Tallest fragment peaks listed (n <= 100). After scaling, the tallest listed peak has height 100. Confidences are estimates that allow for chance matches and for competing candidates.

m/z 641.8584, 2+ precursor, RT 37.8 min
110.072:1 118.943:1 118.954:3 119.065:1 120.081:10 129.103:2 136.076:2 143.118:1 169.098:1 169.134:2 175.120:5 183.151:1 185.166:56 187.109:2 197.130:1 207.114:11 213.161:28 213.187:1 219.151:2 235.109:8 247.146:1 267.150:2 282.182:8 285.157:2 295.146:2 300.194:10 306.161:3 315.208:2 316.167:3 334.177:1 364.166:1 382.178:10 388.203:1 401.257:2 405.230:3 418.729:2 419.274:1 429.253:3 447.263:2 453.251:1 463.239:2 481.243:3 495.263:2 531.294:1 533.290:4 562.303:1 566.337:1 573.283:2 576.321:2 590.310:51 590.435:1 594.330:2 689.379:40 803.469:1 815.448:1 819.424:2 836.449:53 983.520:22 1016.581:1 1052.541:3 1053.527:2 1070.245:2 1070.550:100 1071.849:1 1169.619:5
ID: LVSFFVGQVMR
Certainty: 99%
Modified residues: none
Theoretical neutral mass: 1281.6904 Da
Precursor mass error: +9.3 ppm
Intensity explained: 92%
Backbone bonds with an ion: 10 of 10
Protein: Aspartyl/glutamyl-tRNA(Asn/Gln) amidotransferase subunit B (gatB, Q72AV5)
Position in protein: 446-456
Protein's organism: Nitratidesulfovibrio vulgaris
Order not fixed by the main ion series: none
Peak annotations: 175.120 y1+; 306.161 y2+; 405.230 y3+; 533.290 y4+; 590.310 y5+; 689.379 y6+; 836.449 y7+; 418.729 y7++; 983.520 y8+; 1070.550 y9+; 1169.619 y10+; 213.161 b2+; 300.194 b3+; 447.263 b4+; 594.330 b5+; 388.203 y3-NH3+; 573.283 y5-NH3+; 819.424 y7-NH3+; 1052.541 y9-H2O+; 1053.527 y9-NH3+; 282.182 b3-H2O+; 429.253 b4-H2O+; 576.321 b5-H2O+; 185.166 a2+; 566.337 a5+; 169.098 internal VS-H2O; 187.109 internal VS; 207.114 internal SF-CO; 219.151 internal FV-CO; 235.109 internal SF; 247.146 internal FV; 267.150 internal FF-CO; 285.157 internal VGQ; 295.146 internal FF; 316.167 internal VSF-H2O; 334.177 internal VSF; 364.166 internal SFF-H2O; 382.178 internal SFF; 120.081 F immonium

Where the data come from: The study's record names Nitratidesulfovibrio vulgaris str. Hildenborough and Methanococcus maripaludis S2. Sample conditions: material: whole cells; medium: CCMA medium, anaerobic, 37 °C; time: stationary phase. The proteins underwent trypsin digestion. Which instrument and fragmentation? Orbitrap Exploris 480 and HCD.